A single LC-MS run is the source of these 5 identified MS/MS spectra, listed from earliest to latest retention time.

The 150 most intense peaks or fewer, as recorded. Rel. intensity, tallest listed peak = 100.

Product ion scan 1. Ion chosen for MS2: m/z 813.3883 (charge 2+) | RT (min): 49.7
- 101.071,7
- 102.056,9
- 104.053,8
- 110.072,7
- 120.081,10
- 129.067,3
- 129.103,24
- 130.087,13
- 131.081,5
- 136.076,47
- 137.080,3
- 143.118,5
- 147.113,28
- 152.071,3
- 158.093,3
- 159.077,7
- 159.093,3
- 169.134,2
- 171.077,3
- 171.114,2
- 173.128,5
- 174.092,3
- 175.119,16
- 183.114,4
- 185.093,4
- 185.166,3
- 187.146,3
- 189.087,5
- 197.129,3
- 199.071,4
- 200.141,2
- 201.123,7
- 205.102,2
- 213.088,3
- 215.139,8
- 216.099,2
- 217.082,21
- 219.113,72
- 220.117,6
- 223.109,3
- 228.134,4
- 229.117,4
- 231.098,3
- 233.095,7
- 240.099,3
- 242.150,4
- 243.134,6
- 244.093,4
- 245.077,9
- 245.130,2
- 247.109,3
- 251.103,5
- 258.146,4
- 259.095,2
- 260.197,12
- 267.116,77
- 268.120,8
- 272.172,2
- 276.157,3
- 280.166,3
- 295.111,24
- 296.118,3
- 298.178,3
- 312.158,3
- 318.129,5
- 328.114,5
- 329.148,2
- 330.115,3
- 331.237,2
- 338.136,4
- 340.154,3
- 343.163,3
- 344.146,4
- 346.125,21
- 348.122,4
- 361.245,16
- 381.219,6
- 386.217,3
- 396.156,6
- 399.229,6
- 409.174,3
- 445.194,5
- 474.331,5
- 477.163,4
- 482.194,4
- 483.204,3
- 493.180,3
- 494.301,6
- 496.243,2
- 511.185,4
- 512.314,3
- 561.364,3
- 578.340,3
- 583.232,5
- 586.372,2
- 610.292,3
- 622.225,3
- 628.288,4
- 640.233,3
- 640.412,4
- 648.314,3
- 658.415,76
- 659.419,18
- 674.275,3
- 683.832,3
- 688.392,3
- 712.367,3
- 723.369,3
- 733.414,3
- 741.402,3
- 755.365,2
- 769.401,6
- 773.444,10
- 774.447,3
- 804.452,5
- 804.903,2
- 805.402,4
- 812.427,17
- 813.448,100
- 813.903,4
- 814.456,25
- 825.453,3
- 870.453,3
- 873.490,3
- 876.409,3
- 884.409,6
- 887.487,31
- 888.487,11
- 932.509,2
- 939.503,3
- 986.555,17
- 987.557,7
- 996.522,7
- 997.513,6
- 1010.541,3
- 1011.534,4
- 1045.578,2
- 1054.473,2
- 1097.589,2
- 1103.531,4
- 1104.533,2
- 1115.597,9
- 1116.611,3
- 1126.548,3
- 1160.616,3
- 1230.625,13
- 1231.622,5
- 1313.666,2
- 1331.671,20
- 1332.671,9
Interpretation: YMTDEVNDPSLTIK
Chance of being right: 0.99
Fragment assignments: y1+ (147.113) | y2+ (260.197) | y3+ (361.245) | y4+ (474.331) | y5+ (561.364) | y6+ (658.415) | y7+ (773.444) | y8+ (887.487) | y9+ (986.555) | y10+ (1115.597) | y11+ (1230.625) | y12+ (1331.671) | b2+ (295.111) | b3+ (396.156) | b4+ (511.185) | b5+ (640.233) | y1-H2O+ (129.103) | y1-NH3+ (130.087) | y8-NH3+ (870.453) | y10-H2O+ (1097.589) | y12-H2O+ (1313.666) | b4-H2O+ (493.180) | b5-H2O+ (622.225) | a2+ (267.116) | int SL-CO (173.128) | int SL-H2O (183.114) | int PS (185.093) | int LT-CO (187.146) | int TD-CO (189.087) | int LT-H2O (197.129) | int TD-H2O (199.071) | int SL (201.123) | int MT-CO (205.102) | int DP (213.088) | int LT (215.139) | int TD (217.082) | int EV (229.117) | int MT (233.095) | int DE (245.077) | int PSL-H2O (280.166) | int PSL (298.178) | int TDE-H2O (328.114) | int VND (329.148) | int MTD-H2O (330.115) | int EVN (343.163) | int DEV (344.146) | int TDE (346.125) | int MTD (348.122) | int TDEV (445.194) | int MTDE (477.163) | Imm-E (102.056) | Imm-M (104.053) | Imm-Y (136.076) | Imm-Y M+1 (137.080) | a2+ M+1 (268.120) | y6+ M+1 (659.419) | y7+ M+1 (774.447) | y8+ M+1 (888.487) | y9+ M+1 (987.557) | y11+ M+1 (1231.622) | y12+ M+1 (1332.671)

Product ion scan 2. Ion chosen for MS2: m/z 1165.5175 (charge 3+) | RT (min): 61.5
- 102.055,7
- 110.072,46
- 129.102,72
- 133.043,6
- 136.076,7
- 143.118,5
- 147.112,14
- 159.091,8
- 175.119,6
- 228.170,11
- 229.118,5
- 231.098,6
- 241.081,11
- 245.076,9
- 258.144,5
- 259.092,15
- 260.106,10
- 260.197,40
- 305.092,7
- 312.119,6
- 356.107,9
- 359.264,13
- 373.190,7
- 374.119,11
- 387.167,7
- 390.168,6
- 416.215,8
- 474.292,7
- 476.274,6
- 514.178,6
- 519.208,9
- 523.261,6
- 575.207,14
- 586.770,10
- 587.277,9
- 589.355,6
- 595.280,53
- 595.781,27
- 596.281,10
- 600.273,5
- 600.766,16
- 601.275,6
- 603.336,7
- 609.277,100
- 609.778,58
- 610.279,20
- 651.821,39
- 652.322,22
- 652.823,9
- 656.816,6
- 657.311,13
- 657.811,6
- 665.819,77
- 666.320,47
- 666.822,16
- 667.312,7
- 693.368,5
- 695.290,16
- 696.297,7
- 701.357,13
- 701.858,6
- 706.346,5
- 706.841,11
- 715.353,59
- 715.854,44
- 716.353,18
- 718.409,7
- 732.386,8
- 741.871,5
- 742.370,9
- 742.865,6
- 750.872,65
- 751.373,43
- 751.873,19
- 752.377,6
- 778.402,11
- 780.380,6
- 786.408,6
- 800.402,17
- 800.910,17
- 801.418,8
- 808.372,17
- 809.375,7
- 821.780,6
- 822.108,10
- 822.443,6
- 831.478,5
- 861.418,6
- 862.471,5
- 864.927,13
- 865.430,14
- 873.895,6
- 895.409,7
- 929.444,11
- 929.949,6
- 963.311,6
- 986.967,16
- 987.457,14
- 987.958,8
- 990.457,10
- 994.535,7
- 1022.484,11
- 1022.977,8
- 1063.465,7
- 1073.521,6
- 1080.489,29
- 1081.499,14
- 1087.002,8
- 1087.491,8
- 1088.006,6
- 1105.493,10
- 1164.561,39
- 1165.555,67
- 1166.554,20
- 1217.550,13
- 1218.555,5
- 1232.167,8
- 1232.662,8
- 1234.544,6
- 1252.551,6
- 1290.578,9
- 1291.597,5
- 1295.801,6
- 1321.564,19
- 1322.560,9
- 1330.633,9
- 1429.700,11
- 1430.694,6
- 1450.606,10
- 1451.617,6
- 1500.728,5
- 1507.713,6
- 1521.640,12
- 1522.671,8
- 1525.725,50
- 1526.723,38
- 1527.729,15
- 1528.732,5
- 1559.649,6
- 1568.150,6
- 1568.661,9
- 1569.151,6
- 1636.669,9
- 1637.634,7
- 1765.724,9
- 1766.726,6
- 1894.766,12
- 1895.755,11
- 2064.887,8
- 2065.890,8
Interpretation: C[Carbamidomethyl]GSGPVHISGQHLVAVEEDAESEDEEEEDVKL selected as M+1
Chance of being right: 0.90
Fragment assignments: y2+ (260.197) | y3+ (359.264) | y4+ (474.292) | y5+ (603.336) | y6+ (732.386) | y7+ (861.418) | y8+ (990.457) | y9+ (1105.493) | y10+ (1234.544) | y11+ (1321.564) | y12+ (1450.606) | y13+ (1521.640) | y14+ (1636.669) | y15+ (1765.724) | y16+ (1894.766) | b3+ (305.092) | b7+ (695.290) | b8+ (808.372) | b9+ (895.409) | b11+ (1080.489) | b12+ (1217.550) | b12++ (609.277) | b13+ (1330.633) | b13++ (665.819) | b14+ (1429.700) | b14++ (715.353) | b15+ (1500.728) | b15++ (750.872) | b16++ (800.402) | b17++ (864.927) | b18++ (929.444) | b19++ (986.967) | b20++ (1022.484) | b21++ (1087.002) | b24++ (1252.551) | b29++ (1568.150) | b11-NH3+ (1063.465) | b12-H2O++ (600.273) | b12-NH3++ (600.766) | b13-H2O++ (656.816) | b13-NH3++ (657.311) | b14-H2O++ (706.346) | b14-NH3++ (706.841) | b15-H2O++ (741.871) | b29-NH3++ (1559.649) | a1+ (133.043) | a8+ (780.380) | int VK (228.170) | int VE (229.118) | int EE-CO (231.098) | int EE-H2O (241.081) | int ED (245.076) | int ISG (258.144) | int EE (259.092) | int EED-H2O (356.107) | int EED (374.119) | Imm-E (102.055) | Imm-H (110.072) | b12++ M+1 (609.778) | b12++ M+2 (610.279) | b13-NH3++ M+1 (657.811) | b13++ M+1 (666.320) | b13++ M+2 (666.822) | b7+ M+1 (696.297) | b14++ M+1 (715.854) | b14++ M+2 (716.353) | b15-H2O++ M+1 (742.370) | b15++ M+1 (751.373) | b15++ M+2 (751.873) | b15++ M+3 (752.377) | b16++ M+1 (800.910) | b16++ M+2 (801.418) | b8+ M+1 (809.375) | b17++ M+1 (865.430) | b18++ M+1 (929.949) | b11+ M+1 (1081.499) | b12+ M+1 (1218.555) | y11+ M+1 (1322.560) | b14+ M+1 (1430.694) | y12+ M+1 (1451.617) | b29++ M+1 (1568.661) | b29++ M+2 (1569.151) | y15+ M+1 (1766.726) | y16+ M+1 (1895.755)

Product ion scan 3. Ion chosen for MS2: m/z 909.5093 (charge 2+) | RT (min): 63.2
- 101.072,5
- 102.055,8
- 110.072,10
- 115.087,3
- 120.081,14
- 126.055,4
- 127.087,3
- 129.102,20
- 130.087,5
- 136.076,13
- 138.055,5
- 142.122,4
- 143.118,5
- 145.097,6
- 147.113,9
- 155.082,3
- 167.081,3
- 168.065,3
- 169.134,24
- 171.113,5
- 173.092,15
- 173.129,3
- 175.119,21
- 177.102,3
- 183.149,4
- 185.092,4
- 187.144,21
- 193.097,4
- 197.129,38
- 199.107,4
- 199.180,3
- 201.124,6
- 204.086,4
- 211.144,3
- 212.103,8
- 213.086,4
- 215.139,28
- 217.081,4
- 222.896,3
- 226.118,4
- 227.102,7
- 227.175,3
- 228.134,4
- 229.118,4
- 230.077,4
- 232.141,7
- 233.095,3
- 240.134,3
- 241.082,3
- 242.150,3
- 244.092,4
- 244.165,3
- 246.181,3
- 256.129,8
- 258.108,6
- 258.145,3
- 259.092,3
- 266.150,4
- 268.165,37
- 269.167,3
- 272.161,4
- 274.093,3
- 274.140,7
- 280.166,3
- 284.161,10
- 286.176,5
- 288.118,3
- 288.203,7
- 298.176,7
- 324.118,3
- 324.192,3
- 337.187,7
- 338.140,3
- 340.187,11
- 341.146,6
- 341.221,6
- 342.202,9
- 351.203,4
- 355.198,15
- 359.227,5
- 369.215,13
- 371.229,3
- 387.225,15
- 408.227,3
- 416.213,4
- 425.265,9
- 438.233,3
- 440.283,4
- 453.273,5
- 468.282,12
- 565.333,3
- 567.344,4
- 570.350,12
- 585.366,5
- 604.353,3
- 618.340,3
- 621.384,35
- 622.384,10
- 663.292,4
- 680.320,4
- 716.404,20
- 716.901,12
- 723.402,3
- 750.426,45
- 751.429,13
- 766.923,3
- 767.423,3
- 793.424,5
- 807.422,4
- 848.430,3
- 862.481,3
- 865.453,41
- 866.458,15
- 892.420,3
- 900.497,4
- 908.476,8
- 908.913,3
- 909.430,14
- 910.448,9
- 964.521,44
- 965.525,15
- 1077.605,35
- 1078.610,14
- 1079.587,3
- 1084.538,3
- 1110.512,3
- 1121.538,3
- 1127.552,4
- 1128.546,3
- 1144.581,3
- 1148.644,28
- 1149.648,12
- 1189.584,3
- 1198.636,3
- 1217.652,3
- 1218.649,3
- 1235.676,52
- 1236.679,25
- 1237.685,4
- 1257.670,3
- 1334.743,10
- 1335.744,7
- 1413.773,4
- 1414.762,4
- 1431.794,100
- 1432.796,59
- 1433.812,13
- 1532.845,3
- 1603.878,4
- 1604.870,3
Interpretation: LTATPVSALVDEPVHIR
Chance of being right: 0.99
Fragment assignments: y1+ (175.119) | y2+ (288.203) | y3+ (425.265) | y5+ (621.384) | y6+ (750.426) | y7+ (865.453) | y8+ (964.521) | y9+ (1077.605) | y10+ (1148.644) | y11+ (1235.676) | y11++ (618.340) | y12+ (1334.743) | y13+ (1431.794) | y13++ (716.404) | y14+ (1532.845) | y14++ (766.923) | y15+ (1603.878) | b2+ (215.139) | b3+ (286.176) | b4+ (387.225) | y5-NH3+ (604.353) | y7-NH3+ (848.430) | y13-NH3+ (1414.762) | b2-H2O+ (197.129) | b3-H2O+ (268.165) | b4-H2O+ (369.215) | b6-H2O+ (565.333) | b8-H2O+ (723.402) | a2+ (187.144) | a4+ (359.227) | prec-H2O++ (900.497) | int TA-CO (145.097) | int TA-H2O (155.082) | int TP-CO (171.113) | int TA (173.092) | int TP (199.107) | int EP (227.102) | int VSA-H2O (240.134) | int TAT-H2O (256.129) | int VSA (258.145) | int PVS-H2O (266.150) | int SAL (272.161) | int TAT (274.140) | int TPV-H2O (280.166) | int PVS (284.161) | int TPV (298.176) | int PVSA (355.198) | int VSAL (371.229) | int PVSAL (468.282) | Imm-E (102.055) | Imm-H (110.072) | b3-H2O+ M+1 (269.167) | y5+ M+1 (622.384) | y13++ M+1 (716.901) | y6+ M+1 (751.429) | y14++ M+1 (767.423) | y7+ M+1 (866.458) | y8+ M+1 (965.525) | y9+ M+1 (1078.610) | y10+ M+1 (1149.648) | y11+ M+1 (1236.679) | y11+ M+2 (1237.685) | y12+ M+1 (1335.744) | y13+ M+1 (1432.796) | y13+ M+2 (1433.812) | y15+ M+1 (1604.870)

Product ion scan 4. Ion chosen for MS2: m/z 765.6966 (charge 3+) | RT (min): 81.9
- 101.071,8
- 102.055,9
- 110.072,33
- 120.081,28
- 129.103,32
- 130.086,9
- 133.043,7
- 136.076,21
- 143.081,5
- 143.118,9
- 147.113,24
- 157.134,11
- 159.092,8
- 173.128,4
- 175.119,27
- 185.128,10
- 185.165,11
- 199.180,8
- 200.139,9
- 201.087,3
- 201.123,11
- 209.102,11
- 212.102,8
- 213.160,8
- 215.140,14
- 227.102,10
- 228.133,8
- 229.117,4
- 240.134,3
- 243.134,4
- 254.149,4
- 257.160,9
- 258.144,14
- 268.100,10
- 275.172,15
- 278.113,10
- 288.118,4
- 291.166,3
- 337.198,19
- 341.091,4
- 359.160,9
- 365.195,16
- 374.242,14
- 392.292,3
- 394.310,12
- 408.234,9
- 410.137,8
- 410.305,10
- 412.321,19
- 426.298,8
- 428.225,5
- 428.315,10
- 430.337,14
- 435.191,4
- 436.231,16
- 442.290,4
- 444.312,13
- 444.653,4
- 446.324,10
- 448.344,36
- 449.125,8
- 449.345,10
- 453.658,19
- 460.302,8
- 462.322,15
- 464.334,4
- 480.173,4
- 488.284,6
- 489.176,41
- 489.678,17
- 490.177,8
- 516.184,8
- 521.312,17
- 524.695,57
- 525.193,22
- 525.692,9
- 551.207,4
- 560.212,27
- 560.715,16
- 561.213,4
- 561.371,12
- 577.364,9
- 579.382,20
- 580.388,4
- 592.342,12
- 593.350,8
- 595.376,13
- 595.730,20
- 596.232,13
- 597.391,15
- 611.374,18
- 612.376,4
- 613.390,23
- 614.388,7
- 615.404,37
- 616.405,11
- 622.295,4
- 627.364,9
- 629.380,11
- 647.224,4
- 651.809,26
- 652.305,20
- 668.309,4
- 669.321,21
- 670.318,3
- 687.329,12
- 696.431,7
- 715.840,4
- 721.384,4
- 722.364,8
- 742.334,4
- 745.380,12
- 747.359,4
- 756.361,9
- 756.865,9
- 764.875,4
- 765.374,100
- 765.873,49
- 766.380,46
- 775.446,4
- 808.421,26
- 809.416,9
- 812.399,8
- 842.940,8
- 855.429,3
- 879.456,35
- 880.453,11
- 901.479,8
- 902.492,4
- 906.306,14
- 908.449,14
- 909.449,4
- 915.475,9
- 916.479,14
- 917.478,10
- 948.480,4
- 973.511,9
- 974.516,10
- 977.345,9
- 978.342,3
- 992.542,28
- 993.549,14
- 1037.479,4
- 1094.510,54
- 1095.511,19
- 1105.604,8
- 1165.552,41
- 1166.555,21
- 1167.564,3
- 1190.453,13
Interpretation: QC[Carbamidomethyl]C[Carbamidomethyl]PTSDGAAAAILASEAFVQK
Chance of being right: 0.99
Fragment assignments: y1+ (147.113) | y2+ (275.172) | y3+ (374.242) | y4+ (521.312) | y5+ (592.342) | y6+ (721.384) | y7+ (808.421) | y8+ (879.456) | y9+ (992.542) | b3+ (449.125) | b5+ (647.224) | b8+ (906.306) | b9+ (977.345) | b12+ (1190.453) | y1-H2O+ (129.103) | y1-NH3+ (130.086) | y2-H2O+ (257.160) | y2-NH3+ (258.144) | y9-H2O+ (974.516) | y19-NH3++ (915.475) | a1+ (101.071) | int ASE (288.118) | Imm-E (102.055) | Imm-F (120.081) | Imm-C(cam) (133.043) | y5+ M+1 (593.350) | y8+ M+1 (880.453) | b9+ M+1 (978.342) | y9+ M+1 (993.549)

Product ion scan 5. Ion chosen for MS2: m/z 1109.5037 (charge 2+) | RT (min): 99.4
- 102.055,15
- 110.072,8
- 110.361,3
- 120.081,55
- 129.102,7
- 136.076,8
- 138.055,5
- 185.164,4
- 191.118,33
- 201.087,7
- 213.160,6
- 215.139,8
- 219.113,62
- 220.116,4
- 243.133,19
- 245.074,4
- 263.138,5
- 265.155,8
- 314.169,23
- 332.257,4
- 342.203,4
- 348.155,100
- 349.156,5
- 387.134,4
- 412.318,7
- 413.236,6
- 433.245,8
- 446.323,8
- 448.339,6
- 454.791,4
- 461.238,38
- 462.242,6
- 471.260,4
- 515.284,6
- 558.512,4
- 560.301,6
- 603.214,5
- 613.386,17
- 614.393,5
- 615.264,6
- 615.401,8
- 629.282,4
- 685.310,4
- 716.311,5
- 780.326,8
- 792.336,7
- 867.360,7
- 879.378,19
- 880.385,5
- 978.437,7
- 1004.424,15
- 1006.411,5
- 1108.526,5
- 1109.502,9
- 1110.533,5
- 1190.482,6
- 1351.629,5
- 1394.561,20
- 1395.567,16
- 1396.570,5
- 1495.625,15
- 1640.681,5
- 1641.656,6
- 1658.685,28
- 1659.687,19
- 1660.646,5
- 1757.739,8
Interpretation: FAELVYTGFWHSPEC[Carbamidomethyl]EFV
Chance of being right: 0.99
Fragment assignments: y2+ (265.155) | y6+ (780.326) | y7+ (867.360) | y8+ (1004.424) | y9+ (1190.482) | y11+ (1394.561) | y12+ (1495.625) | y13+ (1658.685) | y14+ (1757.739) | y14++ (879.378) | b2+ (219.113) | b3+ (348.155) | b4+ (461.238) | b5+ (560.301) | b11+ (1351.629) | y13-H2O+ (1640.681) | a2+ (191.118) | a4+ (433.245) | prec++ (1109.502) | int LV-CO (185.164) | int AE (201.087) | int LV (213.160) | int EL-CO (215.139) | int EL (243.133) | int VY (263.138) | int AEL (314.169) | int ELV (342.203) | int PEC[Carbamidomethyl] (387.134) | int AELV (413.236) | Imm-E (102.055) | Imm-H (110.072) | Imm-F (120.081) | Imm-Y (136.076) | b2+ M+1 (220.116) | b3+ M+1 (349.156) | b4+ M+1 (462.242) | y11+ M+1 (1395.567) | y11+ M+2 (1396.570) | y13+ M+1 (1659.687)

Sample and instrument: The biological material was derived from Homo sapiens. Sample conditions: material: liver tissue; method: LC-MS/MS, Q Exactive HF. Precursor fragmentation: HCD.